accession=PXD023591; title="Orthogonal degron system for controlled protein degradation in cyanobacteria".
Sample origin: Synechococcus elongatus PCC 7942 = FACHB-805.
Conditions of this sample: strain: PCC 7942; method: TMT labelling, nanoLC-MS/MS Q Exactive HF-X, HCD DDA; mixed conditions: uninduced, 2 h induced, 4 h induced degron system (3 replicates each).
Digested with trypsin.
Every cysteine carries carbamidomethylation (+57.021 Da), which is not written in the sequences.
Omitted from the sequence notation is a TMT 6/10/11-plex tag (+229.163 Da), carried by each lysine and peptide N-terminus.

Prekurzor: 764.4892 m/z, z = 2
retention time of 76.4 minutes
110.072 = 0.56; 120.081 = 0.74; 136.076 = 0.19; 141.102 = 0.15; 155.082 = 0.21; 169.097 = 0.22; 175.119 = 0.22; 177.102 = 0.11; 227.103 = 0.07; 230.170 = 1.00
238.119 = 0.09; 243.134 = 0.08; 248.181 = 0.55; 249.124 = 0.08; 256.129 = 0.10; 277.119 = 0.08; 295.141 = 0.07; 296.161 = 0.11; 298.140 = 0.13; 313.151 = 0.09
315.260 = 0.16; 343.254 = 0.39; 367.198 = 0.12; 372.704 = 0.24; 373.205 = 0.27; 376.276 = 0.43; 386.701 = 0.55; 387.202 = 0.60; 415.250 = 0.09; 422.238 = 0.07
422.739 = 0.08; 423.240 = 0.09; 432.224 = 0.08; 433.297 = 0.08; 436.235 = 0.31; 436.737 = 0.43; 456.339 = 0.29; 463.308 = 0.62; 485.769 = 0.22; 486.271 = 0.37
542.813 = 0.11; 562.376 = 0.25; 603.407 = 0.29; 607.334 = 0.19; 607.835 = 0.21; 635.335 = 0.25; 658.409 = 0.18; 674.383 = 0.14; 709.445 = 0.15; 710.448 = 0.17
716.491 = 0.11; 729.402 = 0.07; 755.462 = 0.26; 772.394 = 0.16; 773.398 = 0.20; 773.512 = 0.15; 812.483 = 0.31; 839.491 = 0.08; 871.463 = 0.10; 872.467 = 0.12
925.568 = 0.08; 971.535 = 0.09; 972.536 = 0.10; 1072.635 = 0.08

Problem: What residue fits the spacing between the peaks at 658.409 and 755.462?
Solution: They sit 97.053 apart, and that matches proline (P) (residue mass 97.053).

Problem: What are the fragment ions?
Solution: 230.17 [cleaved tag] | 120.08 [imm F] | 376.28 [y_1] | 343.25 [b_1] | 812.48 [y_7] | 456.34 [b_2] | 603.41 [b_3] | 755.46 [y_6] | 658.41 [y_5] | 315.26 [a_1] | 773.51 [b_5] | 716.49 [b_4] | 433.30 [y_2] | 1072.64 [y_9] | 925.57 [y_8]

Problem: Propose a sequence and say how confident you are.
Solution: LIFLGPPGAGK (prob. 0.99)
Probably co-isolated: GQYGHVVIELEPAEPGTGFEFVSK [z=4] - 415.25 [b_2] | 463.31 [y_2] | 562.38 [y_3] | 635.34 [b_4] | 709.45 [y_4] | 772.39 [b_5] | 871.46 [b_6]